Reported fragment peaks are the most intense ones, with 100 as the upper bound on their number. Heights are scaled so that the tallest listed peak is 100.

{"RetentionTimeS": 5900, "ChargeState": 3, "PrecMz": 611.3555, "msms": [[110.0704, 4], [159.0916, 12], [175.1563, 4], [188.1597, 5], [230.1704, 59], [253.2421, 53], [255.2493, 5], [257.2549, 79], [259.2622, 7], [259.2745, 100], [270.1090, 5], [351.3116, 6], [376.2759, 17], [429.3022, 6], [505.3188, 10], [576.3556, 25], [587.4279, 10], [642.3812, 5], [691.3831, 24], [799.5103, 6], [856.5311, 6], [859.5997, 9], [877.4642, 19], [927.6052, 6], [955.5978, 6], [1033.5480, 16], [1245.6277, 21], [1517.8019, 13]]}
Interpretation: (+229.16)-K(+229.16)PDGVWDAEK(+229.16) [0.99]
Mods: a TMT 6/10/11-plex tag on the N-terminus, a TMT 6/10/11-plex tag on K1 and a TMT 6/10/11-plex tag on K10
Calculated mass: 1831.0448 Da
Precursor mass error: -0.1 ppm
Matched intensity: 45%
Bond coverage: 8 of 9
Measured neutral mass: 1831.045 Da
Marked peaks: imm. W = 159.0916; cleaved tag = 230.1704; int. PDG = 270.1090; y(1) = 376.2759; y(2) = 505.3188; y(3) = 576.3556; b(1) = 587.4279; y(4) = 691.3831; b(3) = 799.5103; b(4) = 856.5311; y(5) = 877.4642; a(5) = 927.6052; b(5) = 955.5978; y(7) = 1033.5480; y(9) = 1245.6277

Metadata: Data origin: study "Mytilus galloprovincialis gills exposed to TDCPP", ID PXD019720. The sample analysed here came from Mytilus galloprovincialis. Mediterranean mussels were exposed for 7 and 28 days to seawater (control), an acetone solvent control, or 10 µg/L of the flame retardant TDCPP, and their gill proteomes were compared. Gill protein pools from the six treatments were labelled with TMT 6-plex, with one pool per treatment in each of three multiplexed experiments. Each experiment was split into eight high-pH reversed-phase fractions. Sample details: run type: fraction series; material: gills; mixed conditions: control, solvent control (acetone) and TDCPP 10 µg/L at 7 and 28 days; extract: high pH reversed-phase peptide fraction; fraction: fraction 5. The protein sample was treated with trypsin for digestion. Tandem mass spectra were obtained on LTQ Orbitrap Elite.